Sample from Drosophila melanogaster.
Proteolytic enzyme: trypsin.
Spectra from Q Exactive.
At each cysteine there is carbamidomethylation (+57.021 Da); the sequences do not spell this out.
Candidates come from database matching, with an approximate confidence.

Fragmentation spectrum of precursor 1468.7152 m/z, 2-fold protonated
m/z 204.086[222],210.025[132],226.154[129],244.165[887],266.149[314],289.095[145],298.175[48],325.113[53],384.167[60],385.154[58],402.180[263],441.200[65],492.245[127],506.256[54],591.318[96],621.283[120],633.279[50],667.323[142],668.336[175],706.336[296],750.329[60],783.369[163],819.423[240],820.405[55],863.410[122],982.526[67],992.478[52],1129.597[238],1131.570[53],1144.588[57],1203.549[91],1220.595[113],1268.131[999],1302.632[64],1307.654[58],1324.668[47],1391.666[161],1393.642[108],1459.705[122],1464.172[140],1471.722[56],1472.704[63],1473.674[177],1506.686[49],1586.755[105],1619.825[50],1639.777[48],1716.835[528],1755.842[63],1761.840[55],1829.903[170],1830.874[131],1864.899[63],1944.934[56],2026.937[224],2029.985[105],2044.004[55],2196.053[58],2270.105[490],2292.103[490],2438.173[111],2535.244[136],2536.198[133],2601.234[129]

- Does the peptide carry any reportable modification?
  None.

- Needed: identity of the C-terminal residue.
  Lysine, i.e. K.

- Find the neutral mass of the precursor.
  2935.416 Da. Working: subtract the proton mass 1.00728 from the m/z, then multiply by 2.

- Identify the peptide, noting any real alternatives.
  QCLPPAPEVDIPIDAEQTVLEDFDPK
Match probability: 99%
Competing matches: n/a

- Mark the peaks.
  244.165 -> y2, 506.256 -> y4, 621.283 -> y5, 750.329 -> y6, 863.410 -> y7, 1391.666 -> y12, 1506.686 -> y13, 1716.835 -> y15, 1829.903 -> y16, 1944.934 -> y17, 2044.004 -> y18, 2270.105 -> y20, 2438.173 -> y22, 2535.244 -> y23, 1268.131 -> y23++, 1324.668 -> y24++, 289.095 -> b2, 402.180 -> b3, 667.323 -> b6, 992.478 -> b9, 1220.595 -> b11, 226.154 -> y2-H2O, 1302.632 -> y11-H2O, 384.167 -> b3-H2O, 385.154 -> b3-NH3, 1459.705 -> parent-H2O++, 266.149 -> internal PPA, 441.200 -> internal PEVD, 492.245 -> internal PPAPE